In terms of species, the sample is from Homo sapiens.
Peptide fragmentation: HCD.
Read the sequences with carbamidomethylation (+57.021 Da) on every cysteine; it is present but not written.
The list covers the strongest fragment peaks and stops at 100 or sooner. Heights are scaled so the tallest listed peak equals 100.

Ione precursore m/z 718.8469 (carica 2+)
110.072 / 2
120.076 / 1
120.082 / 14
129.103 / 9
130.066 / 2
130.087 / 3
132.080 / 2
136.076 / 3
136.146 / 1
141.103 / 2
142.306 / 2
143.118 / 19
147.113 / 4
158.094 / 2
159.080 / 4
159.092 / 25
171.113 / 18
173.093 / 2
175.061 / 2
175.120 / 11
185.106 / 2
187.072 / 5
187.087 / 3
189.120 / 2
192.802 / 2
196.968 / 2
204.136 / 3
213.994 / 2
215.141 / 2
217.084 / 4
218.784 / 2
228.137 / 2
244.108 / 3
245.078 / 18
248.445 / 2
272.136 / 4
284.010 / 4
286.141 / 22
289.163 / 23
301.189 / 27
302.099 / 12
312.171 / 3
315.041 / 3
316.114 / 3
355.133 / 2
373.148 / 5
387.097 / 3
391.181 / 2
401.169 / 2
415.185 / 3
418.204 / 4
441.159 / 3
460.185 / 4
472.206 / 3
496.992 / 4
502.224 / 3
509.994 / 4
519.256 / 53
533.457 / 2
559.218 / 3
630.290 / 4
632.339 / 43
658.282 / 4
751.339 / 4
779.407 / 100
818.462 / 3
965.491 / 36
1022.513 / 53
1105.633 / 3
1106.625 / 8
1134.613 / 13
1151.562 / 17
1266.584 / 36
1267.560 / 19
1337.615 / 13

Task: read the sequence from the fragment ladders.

Neutral mass 1435.679 Da (precursor m/z 718.8469, 2+).

Take water plus a proton (19.018) as the start and read the y series from the C-terminus:
y1 175.120: +156.102 = R
y2 289.163: +114.043 = N
y3 418.204: +129.041 = E
y4 519.256: +101.052 = T
y5 632.339: +113.083 = L/I
y6 779.407: +147.068 = F
y7 965.491: +186.084 = W
y8 1022.513: +57.022 = G
y9 1151.562: +129.049 = E
y10 1266.584: +115.022 = D
y11 1337.615: +71.031 = A
Spacing between the final y ion and MH+: 99.07 = V

b ions read from the N-terminal end; the starting point is a proton (1.007):
b2 171.113: +170.106 = possibly A + V, or G + L/I (order not shown)
b3 286.141: +115.028 = D
b4 415.185: +129.044 = E
b5 472.206: +57.021 = G
b6 658.282: +186.076 = W

The matched peptide reads VADEGWFITENR and has a calculated mass of 1435.673 Da. Caveat: nothing in these steps tells L from I.

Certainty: 99%
Matched peaks:
- 120.082: imm F
- 143.118: a2
- 158.094: y1-17
- 159.092: imm W
- 171.113: b2
- 175.120: y1
- 187.072: int AD
- 215.141: int IT
- 217.084: int DE-28
- 244.108: int GW
- 245.078: int DE
- 272.136: y2-17
- 286.141: b3
- 289.163: y2
- 302.099: int DEG
- 316.114: int ADE
- 391.181: int GWF
- 415.185: b4
- 418.204: y3
- 472.206: b5
- 502.224: y4-17
- 519.256: y4
- 630.290: a6
- 632.339: y5
- 658.282: b6
- 779.407: y6
- 965.491: y7
- 1022.513: y8
- 1151.562: y9
- 1266.584: y10
- 1337.615: y11